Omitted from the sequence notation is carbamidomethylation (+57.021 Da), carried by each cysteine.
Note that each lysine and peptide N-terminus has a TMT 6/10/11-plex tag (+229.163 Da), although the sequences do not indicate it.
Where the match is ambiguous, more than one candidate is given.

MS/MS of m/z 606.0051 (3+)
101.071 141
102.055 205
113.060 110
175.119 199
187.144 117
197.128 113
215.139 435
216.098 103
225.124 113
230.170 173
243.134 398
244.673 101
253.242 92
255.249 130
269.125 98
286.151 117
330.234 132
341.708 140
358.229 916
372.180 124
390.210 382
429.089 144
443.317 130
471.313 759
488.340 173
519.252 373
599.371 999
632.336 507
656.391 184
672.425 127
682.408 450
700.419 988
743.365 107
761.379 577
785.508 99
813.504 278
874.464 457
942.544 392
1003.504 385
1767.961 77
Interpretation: QLQTLEIELESQR
Confidence: very high
PTMs: only the fixed ones | Monoisotopic mass: 1814.9941 Da | Precursor error: -0.3 ppm | Explained intensity: 88% | Backbone bonds with an ion: 11 of 12 | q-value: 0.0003
Peak assignments:
- 101.071: immonium Q
- 102.055: immonium E
- 175.119: y(1)
- 187.144: internal TL-CO
- 197.128: internal TL-H2O
- 215.139: internal TL
- 216.098: internal SQ
- 225.124: internal LE-H2O
- 230.170: whole tag
- 243.134: internal LE
- 286.151: y(2)-NH3
- 330.234: a(1)
- 358.229: b(1)
- 390.210: y(3)
- 443.317: a(2)
- 471.313: b(2)
- 519.252: y(4)
- 599.371: b(3)
- 632.336: y(5)
- 672.425: a(4)
- 682.408: b(4)-H2O
- 700.419: b(4)
- 743.365: y(6)-H2O
- 761.379: y(6)
- 785.508: a(5)
- 813.504: b(5)
- 874.464: y(7)
- 942.544: b(6)
- 1003.504: y(8)

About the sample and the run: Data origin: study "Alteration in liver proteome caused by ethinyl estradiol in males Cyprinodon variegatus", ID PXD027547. The sample under study is from Cyprinodon variegatus. Sample conditions: run type: fraction series; material: liver; sex: male; TMT mix: 5 ethinyl estradiol 100 ng/L pools and 5 solvent control (DMSO) pools; time: 7 days exposure. The enzyme used for digestion was trypsin. The instrument in this experiment was LTQ Orbitrap Elite.